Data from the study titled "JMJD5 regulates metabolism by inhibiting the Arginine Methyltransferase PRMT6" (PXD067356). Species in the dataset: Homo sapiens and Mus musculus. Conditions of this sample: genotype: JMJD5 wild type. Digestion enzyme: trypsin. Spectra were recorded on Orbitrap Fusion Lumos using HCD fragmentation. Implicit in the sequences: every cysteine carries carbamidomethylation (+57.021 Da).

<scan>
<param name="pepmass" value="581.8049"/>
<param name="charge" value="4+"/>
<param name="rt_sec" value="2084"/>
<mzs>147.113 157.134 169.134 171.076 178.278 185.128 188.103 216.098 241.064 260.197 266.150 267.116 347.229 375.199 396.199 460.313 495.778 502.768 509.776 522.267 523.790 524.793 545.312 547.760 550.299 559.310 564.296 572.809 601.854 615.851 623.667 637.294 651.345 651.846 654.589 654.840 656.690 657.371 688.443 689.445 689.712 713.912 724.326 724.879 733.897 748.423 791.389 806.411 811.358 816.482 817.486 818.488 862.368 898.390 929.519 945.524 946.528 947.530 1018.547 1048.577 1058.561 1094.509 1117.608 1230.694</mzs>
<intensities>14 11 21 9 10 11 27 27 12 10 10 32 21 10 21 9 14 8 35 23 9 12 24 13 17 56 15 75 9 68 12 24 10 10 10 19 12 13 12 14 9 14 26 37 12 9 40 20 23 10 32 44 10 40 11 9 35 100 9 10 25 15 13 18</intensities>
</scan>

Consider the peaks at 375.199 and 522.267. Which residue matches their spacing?
The gap amounts to 147.068; the matching residue is phenylalanine (F) at residue mass 147.068.

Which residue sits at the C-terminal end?
The residue is lysine (K).

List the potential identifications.
IASNPLERHVIPVSSSDFNNK
Chance of being right: 0.99
Alternative assignments: none

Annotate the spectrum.
y1 at 147.113; a2 at 157.134; b2 at 185.128; y3++ at 188.103; y3 at 375.199; b9++ at 509.776; y4 at 522.267; y10++ at 547.760; b10-H2O++ at 550.299; b10++ at 559.310; b11++ at 615.851; y5 at 637.294; b13++ at 713.912; y6 at 724.326; b14-H2O++ at 748.423; y7 at 811.358; y8 at 898.390; b9 at 1018.547; y10 at 1094.509; b10 at 1117.608; b11 at 1230.694
Probable second peptide in the scan: NTEENLLSLK [z=2] - b2 at 216.098; y2 at 260.197; y3 at 347.229; y4 at 460.313; y7 at 816.482; y8 at 945.524